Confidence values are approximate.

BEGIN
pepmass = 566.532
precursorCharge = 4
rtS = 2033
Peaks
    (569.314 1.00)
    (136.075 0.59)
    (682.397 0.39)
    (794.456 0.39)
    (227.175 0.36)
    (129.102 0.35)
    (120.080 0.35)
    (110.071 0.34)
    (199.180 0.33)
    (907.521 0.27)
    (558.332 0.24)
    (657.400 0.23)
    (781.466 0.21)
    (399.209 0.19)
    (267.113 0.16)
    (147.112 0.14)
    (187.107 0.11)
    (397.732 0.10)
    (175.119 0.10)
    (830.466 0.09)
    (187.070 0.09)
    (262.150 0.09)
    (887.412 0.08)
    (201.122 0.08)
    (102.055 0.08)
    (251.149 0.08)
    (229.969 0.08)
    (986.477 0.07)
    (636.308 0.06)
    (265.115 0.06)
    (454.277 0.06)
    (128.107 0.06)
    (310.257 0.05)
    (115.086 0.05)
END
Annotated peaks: [(175.119, "y1 +R"), (262.150, "y2 +S"), (399.209, "y3 +H"), (569.314, "y5 +GI"), (682.397, "y6 +I"), (781.466, "y7 +V"), (887.412, "b8"), (986.477, "b9 +V"), (267.113, "a2"), (187.070, "EG internal"), (251.149, "IH internal"), (102.055, "imm(E)"), (110.071, "imm(H)"), (120.080, "imm(F)"), (136.075, "imm(Y)")]
Leading candidate: M(+15.99)FIGHGVEVYEGM(+15.99)VIGIHSR (strong)
Molecular formula: C100H155N27O29S2; Theoretical neutral mass: 2262.0925 Da; Cleavages seen: 8 of 19; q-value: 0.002; Organism: Vibrio cholerae; Precursor neutral mass: 2262.099 Da; Stretches of unproven order: M1-E8, Y10-M13, G16-I17

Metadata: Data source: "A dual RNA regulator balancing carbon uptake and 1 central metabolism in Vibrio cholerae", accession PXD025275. Biological source: Vibrio cholerae O1 biovar El Tor str. N16961. Recorded for this sample: material: cell lysate immunoprecipitate; genotype: wild type with SPA-tagged vcdP over-expression plasmid; treatment: anti-FLAG pull-down; medium: LB; time: mid-log phase. Peptides were produced with trypsin as the protease. Measured on Q Exactive Plus (HCD).